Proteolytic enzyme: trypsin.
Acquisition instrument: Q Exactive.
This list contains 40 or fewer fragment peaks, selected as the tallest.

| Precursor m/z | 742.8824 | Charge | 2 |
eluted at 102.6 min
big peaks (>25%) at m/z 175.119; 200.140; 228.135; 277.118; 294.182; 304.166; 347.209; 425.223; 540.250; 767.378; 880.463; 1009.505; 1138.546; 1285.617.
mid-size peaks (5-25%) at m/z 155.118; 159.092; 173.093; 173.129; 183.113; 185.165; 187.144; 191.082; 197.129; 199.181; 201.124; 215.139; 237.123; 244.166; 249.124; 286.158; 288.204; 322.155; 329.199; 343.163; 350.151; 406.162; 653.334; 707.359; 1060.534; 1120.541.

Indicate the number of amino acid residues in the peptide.
12 residues in total.

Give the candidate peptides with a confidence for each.
#1 AKFEEINMDLFK | 99%

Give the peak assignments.
183.113: b2-NH3+; 200.140: b2+; 228.135: internal-IN; 249.124: internal-FE-CO; 277.118: internal-FE; 294.182: y2+; 329.199: b3-H2O+; 347.209: b3+; 406.162: internal-FEE; 653.334: y5+; 707.359: y11++; 767.378: y6+; 880.463: y7+; 1009.505: y8+; 1120.541: y9-H2O+; 1138.546: y9+; 1285.617: y10+

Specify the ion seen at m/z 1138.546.
Peak m/z 1138.546 -> y9+: the last 9 residues (EEINMDLFK), charge 1+.

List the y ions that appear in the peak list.
y2, y5, y6, y7, y8, y9, y10 and y11.

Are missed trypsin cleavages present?
1, after K2.

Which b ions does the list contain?
b2 and b3.